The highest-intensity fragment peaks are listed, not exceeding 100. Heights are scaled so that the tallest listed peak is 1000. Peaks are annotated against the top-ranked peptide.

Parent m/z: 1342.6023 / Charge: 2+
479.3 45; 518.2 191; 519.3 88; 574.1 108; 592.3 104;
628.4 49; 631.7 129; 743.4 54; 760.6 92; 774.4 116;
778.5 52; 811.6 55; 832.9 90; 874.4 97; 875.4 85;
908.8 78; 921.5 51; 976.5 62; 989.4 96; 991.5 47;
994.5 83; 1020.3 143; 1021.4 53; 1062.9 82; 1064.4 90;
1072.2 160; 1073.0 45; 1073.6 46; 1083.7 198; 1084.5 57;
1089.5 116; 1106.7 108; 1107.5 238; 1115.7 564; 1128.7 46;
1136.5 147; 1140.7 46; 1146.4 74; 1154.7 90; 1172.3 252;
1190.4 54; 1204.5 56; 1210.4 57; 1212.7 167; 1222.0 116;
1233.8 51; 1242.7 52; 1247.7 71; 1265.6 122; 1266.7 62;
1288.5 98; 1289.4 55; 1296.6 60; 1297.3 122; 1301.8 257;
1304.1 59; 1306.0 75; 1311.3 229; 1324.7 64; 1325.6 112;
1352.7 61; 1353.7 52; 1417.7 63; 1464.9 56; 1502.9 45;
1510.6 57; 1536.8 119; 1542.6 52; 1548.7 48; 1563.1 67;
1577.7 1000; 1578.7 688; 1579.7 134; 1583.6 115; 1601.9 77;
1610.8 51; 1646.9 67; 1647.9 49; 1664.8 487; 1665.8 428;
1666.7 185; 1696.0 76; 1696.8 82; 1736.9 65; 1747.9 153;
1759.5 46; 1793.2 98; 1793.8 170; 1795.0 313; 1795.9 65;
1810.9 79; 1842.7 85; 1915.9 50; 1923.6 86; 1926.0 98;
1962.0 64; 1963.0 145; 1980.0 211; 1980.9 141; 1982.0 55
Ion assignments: y4 518.2, y6 760.6, y7 874.4, y8 989.4, y9 1136.5, y10 1265.6, y11 1352.7, y13 1577.7, y14 1664.8, y14(2+) 832.9, y15 1793.8, y17 1980.0, y18(2+) 1072.2, y19(2+) 1115.7, y20(2+) 1172.3, b9 1020.3, b10 1107.5, b11 1204.5, b14 1548.7, b16 1810.9, y6-17 743.4, y10-18 1247.7, y14-18 1646.9, y17-18 1962.0, y19-18(2+) 1106.7, y21-18(2+) 1212.7, b10-18 1089.5, y4 M+1 519.3, b9 M+1 1021.4, y10 M+1 1266.7, y11 M+1 1353.7, y13 M+1 1578.7, y14-18 M+1 1647.9, y14 M+1 1665.8, y17 M+1 1980.9
Best match: IEVISYGEESPQSEM[+15.9949]DNEIGWQK (prob. 99%)
Formula: C115H174N28O44S | Theoretical neutral mass: 2683.1959 Da | Precursor error: -2.2 ppm | Explained intensity: 53% | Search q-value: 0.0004 | Neutral mass: 2683.190 Da | Order not shown by the fragments: I1-V3, G7-E8, E18-I19, G20-K23

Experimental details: The study covers Bathymodiolus thermophilus and Bathymodiolus azoricus. Conditions of this sample: material: gill tissue. The digestion used trypsin. Fragment masses are of low resolution, good to about 0.5 m/z.